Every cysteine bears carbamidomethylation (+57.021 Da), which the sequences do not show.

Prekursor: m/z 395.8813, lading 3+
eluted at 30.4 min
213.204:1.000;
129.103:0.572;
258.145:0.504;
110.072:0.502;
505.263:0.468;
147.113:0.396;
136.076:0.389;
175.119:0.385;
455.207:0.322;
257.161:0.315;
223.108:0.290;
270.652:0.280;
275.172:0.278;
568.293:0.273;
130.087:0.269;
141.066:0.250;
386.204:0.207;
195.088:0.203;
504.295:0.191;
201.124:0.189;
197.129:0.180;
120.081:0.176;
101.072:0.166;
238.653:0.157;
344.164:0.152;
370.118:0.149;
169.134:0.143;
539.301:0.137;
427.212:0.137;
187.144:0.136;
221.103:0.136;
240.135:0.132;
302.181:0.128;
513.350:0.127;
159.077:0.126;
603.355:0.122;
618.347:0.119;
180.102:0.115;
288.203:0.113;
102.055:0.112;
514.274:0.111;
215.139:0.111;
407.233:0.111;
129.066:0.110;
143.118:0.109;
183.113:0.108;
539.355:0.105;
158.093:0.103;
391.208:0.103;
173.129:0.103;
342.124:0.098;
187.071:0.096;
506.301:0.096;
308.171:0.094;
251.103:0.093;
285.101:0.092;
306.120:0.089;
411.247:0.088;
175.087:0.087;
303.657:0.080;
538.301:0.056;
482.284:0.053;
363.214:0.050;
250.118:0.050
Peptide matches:
1. LM[Oxidation]HGILTEQK	confident, 99%
Modified residues: oxidation on M2; Chemical formula: C51H88N14O16S; Monoisotopic mass: 1184.6223 Da; Intensity explained: 43%; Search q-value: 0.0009; Neutral mass: 1184.622 Da; Residues whose order the peaks leave open: L1-G4, T7-E8
Labelled peaks: y1-H2O (129.103), y2-NH3 (258.145), Imm-H (110.072), y4 (505.263), y1 (147.113), b4 (455.207), y2-H2O (257.161), y2 (275.172), b5 (568.293), y1-NH3 (130.087), y3-H2O (386.204), b5-CH4SO (504.295), b2-CH4SO (197.129), Imm-Q (101.072), a4 (427.212), y5 (618.347), Imm-E (102.055), b4-CH4SO (391.208), internal-M[Oxidation]HG (342.124), internal-HGI (308.171)

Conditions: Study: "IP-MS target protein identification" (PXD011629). Sample conditions: material: SDS-PAGE gel band of immunoprecipitate; treatment: immunoprecipitation with monoclonal antibody; extract: antibody pull-down, in-gel digest. The proteins had been digested by trypsin. Fragmentation mode: HCD.